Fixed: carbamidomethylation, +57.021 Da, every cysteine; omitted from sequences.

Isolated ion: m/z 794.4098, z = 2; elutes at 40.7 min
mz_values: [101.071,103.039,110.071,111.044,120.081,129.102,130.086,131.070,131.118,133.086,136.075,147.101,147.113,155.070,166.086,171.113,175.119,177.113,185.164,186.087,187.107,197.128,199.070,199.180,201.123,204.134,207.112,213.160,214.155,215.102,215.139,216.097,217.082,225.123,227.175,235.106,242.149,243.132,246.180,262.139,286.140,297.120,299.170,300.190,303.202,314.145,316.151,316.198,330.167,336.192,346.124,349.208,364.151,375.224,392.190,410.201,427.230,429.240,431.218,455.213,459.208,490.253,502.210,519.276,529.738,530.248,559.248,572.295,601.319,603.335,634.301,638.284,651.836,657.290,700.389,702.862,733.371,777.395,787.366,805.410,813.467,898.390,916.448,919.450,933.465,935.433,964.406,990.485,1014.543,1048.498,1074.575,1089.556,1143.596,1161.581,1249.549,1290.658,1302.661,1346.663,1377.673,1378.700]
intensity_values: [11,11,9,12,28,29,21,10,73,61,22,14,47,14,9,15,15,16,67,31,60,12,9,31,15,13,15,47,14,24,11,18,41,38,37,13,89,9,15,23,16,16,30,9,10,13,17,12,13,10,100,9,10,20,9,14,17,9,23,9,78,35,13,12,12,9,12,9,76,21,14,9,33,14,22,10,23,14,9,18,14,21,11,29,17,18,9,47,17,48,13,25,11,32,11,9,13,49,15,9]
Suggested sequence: LQGQIDQAMIDLDK
Reliability: near certain
Elemental formula: C67H114N18O24S | Theoretical neutral mass: 1586.7974 Da | Backbone bonds with an ion: 11 of 13 | Order not fixed by the main ion series: L1-Q2, A8-M9
Fragment matches: b2 = 242.149; y12 = 1346.663; y9 = 1048.498; y1 = 147.113; b2-17 = 225.123; y4 = 490.253; y10 = 1161.581; b3 = 299.170; y1-18 = 129.102; y2 = 262.139; y5 = 603.335; y1-17 = 130.086; y3 = 375.224; y7 = 805.410; y8 = 933.465; b4 = 427.230; a2 = 214.155; b4-17 = 410.201; QGQ internal = 314.145; imm. Q = 101.071; y8-17 = 916.448; y10-18(2+) = 572.295

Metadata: This one is from Arabidopsis thaliana. The study looks for proteins that interact with QQS in Arabidopsis anthers at flower stages 12-15. Anthers from plants overexpressing tagged QQS (35S:QQS-Flag or 35S:QQS-GFP) and from wild type were immunoprecipitated with anti-FLAG or anti-GFP and analysed by MS. Wild type serves as the background control for each tag. Conditions of this sample: material: anthers; time: flower stage 12-15; genotype: QQS overexpression (35S:QQS-GFP); extract: anti-GFP immunoprecipitation. Digestion of the proteins employed trypsin. The mass spectrometer used was LTQ, with HCD as the fragmentation method.